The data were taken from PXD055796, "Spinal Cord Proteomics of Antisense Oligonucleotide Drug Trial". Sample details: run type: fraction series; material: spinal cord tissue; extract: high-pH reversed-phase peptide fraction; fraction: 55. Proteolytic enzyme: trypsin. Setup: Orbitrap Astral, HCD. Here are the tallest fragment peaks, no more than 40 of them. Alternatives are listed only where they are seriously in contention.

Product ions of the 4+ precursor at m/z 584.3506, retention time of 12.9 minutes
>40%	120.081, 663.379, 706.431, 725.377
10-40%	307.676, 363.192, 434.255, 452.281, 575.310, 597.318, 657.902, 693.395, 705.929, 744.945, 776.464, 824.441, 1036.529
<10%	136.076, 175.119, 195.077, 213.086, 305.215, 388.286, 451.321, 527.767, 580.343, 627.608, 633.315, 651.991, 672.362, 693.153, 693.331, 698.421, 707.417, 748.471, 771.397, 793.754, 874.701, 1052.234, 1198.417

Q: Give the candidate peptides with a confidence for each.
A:
#1 (tmtpro)-FPNLFPPLK(tmtpro)PETVAR (prob. 0.99)

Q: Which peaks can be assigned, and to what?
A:
y1 175.119
y5 575.310
y6 672.362
y9^2+ 657.902
y10^2+ 706.431
b1 452.281
b3 663.379
b4 776.464
imm. F 120.081
cleaved tag 305.215

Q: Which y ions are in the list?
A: y1, y5, y6, y9 and y10.

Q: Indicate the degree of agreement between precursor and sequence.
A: theoretical_mz=584.3512; error=-1.0 ppm.